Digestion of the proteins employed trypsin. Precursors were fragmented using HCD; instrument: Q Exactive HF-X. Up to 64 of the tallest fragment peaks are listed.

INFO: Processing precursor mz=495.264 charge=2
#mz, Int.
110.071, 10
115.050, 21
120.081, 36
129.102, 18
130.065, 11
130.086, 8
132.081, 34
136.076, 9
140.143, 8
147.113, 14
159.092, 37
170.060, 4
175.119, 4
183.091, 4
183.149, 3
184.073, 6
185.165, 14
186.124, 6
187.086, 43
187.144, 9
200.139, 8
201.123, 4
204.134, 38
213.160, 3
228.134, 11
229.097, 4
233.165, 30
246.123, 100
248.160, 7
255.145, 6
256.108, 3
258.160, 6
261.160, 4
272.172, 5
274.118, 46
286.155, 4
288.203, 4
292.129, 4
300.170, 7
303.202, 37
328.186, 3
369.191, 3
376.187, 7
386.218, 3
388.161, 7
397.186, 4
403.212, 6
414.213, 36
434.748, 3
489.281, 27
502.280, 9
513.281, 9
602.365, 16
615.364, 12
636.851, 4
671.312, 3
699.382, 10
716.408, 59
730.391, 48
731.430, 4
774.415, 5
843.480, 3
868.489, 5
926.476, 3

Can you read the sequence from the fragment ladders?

With a charge of 2+, the precursor at m/z 495.264 amounts to 988.513 Da as a neutral molecule.

We read the y series from the C-terminus, starting from water plus a proton (19.018):
y1 147.113: +128.095 = K
y2 204.134: +57.021 = G
y3 303.202: +99.068 = V
y4 489.281: +186.079 = W
y5 602.365: +113.084 = L/I
y6 716.408: +114.043 = N
MH+ exceeds the last y ion by 273.11, corresponding to a gap (could be C(+57.02) + L/I, or S + W, in either order)

b series | from N-terminus | start H+ (1.007):
b2 274.118: +273.111 = a gap (could be C(+57.02) + L/I, or S + W, in either order)
b3 388.161: +114.043 = N

Reading, N- to C-terminus: <273.111>NLWVGK (unresolved stretches are given as masses). L = Leu or Ile.

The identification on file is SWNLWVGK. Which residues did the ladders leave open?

- SW: calculated 273.111, observed 273.111
The peptide's calculated mass is 988.513 Da.

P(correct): 0.99
Annotated peaks: 246.12 a2 | 716.41 y6 | 274.12 b2 | 204.13 y2 | 303.20 y3 | 159.09 imm(W) | 414.21 int. WNL | 489.28 y4 | 129.10 y1-H2O | 602.37 y5 | 147.11 y1 | 228.13 int. NL | 699.38 y6-NH3 | 513.28 int. NLWV | 200.14 int. NL-CO | 130.09 y1-NH3 | 388.16 b3 | 300.17 int. LW | 258.16 int. WV-CO | 186.12 y2-H2O | 286.16 int. WV | 256.11 b2-H2O